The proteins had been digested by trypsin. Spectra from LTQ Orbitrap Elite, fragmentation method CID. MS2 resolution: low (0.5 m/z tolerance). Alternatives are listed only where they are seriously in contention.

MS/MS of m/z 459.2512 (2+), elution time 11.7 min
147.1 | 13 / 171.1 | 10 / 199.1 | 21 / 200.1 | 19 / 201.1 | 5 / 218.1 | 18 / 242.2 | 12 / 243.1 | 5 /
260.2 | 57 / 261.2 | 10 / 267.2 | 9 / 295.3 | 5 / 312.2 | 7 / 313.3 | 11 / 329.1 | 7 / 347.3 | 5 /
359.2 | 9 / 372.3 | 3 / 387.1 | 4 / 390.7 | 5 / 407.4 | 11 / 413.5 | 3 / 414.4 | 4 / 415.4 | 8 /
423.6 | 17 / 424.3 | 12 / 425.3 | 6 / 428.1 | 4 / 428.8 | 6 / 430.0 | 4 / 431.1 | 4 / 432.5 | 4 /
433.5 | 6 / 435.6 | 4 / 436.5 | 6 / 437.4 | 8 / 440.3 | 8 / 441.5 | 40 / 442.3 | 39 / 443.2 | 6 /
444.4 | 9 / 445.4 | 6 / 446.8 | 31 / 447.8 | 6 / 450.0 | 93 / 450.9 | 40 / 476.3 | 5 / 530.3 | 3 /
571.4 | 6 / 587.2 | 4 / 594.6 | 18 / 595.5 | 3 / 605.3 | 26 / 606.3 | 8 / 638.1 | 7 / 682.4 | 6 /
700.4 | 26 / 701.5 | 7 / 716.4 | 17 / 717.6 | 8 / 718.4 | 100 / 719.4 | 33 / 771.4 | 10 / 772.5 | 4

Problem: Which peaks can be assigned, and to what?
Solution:
718.4,y6
450.0,precursor-H2O^2
719.4,y6 M+1
605.3,y5
700.4,b6
218.1,y2
147.1,y1
424.3,b4-H2O
313.3,b3
771.4,b7
606.3,y5 M+1
682.4,b6-H2O
571.4,b5
476.3,y4
295.3,b3-H2O
347.3,y3
772.5,b7 M+1

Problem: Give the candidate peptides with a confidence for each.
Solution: AKLEEEAK (prob. 99%)

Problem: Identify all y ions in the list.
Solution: y1, y2, y3, y4, y5 and y6.

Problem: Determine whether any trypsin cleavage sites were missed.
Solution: 1, C-terminal to K2.

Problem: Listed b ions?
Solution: b3, b5, b6 and b7.

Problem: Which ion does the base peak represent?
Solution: The m/z 718.4 peak is y6, meaning the last 6 residues (LEEEAK), charge 1+.